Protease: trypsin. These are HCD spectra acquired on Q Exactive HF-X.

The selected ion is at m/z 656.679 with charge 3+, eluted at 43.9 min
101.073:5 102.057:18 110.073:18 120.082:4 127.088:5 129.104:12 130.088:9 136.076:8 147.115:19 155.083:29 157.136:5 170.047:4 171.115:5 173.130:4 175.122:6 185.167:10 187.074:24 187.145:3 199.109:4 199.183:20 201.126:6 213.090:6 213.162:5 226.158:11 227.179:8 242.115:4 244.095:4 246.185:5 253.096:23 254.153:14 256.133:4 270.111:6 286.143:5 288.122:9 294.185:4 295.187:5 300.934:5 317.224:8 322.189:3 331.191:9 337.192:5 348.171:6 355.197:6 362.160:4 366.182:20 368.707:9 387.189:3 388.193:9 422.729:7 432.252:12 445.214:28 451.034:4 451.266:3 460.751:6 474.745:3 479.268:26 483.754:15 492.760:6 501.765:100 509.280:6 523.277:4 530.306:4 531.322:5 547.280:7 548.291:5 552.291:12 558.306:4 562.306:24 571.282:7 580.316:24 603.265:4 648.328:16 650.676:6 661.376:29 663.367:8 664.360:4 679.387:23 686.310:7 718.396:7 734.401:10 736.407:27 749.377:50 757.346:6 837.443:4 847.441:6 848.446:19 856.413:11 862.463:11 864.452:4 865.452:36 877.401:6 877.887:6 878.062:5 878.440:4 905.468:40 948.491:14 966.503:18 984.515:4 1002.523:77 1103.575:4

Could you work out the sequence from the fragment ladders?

Neutral precursor mass: 1967.015 Da, from m/z 656.679 at charge 3+.

y series, read from the C-terminus, beginning at water plus a proton (19.018):
y1 147.115: +128.097 = K
y2 246.185: +99.070 = V
y3 317.224: +71.039 = A
y4 432.252: +115.028 = D
y5 547.280: +115.028 = D
y6 648.328: +101.048 = T
y7 749.377: +101.049 = T
y8 848.446: +99.069 = V
y9 905.468: +57.022 = G
y10 1002.523: +97.055 = P
y11 1103.575: +101.052 = T
Remainder from the last y ion to MH+: 864.45 = unidentified residues

Reading the b ions from the N-terminus, with a proton (1.007) as the start:
b2 253.096: +252.089 = possibly D + H
b3 366.182: +113.086 = L/I
b4 479.268: +113.086 = L/I
b5 580.316: +101.048 = T
b6 679.387: +99.071 = V
b7 736.407: +57.020 = G
b8 865.452: +129.045 = E
b9 966.503: +101.051 = T

That gives {252.089}LLTVGETPGVTTDDAVK; these steps do not settle the rest. L stands for leucine or isoleucine, which have the same mass.

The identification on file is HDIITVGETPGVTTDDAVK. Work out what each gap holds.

Gap 252.089 -> HD (252.086)
Its calculated mass is 1966.985 Da, and the precursor gives 1967.015.

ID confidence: 0.99
Peak annotations:
102.057 imm E
110.073 imm H
127.088 PG-CO internal
129.104 y1-H2O
130.088 y1-NH3
147.115 y1
155.083 PG internal
171.115 AV internal
173.130 TV-CO internal
187.074 GE internal
199.109 TP internal
199.183 II-CO internal
201.126 TV internal
227.179 II internal
246.185 y2
253.096 b2
254.153 PGV internal
256.133 TPG internal
270.111 GET-H2O internal
286.143 VGE internal
288.122 GET internal
317.224 y3
331.191 b6-H2O^2+
348.171 b3-H2O
366.182 b3
368.707 b7^2+
432.252 y4
474.745 b9-H2O^2+
479.268 b4
483.754 b9^2+
492.760 y10-H2O^2+
501.765 y10^2+
523.277 b10-H2O^2+
547.280 y5
552.291 y11^2+
562.306 b5-H2O
571.282 PGVTTD internal
580.316 b5
648.328 y6
650.676 precursor-H2O^3+
661.376 b6-H2O
679.387 b6
718.396 b7-H2O
736.407 b7
749.377 y7
847.441 b8-H2O
848.446 y8
865.452 b8
905.468 y9
948.491 b9-H2O
966.503 b9
984.515 y10-H2O
1002.523 y10
1103.575 y11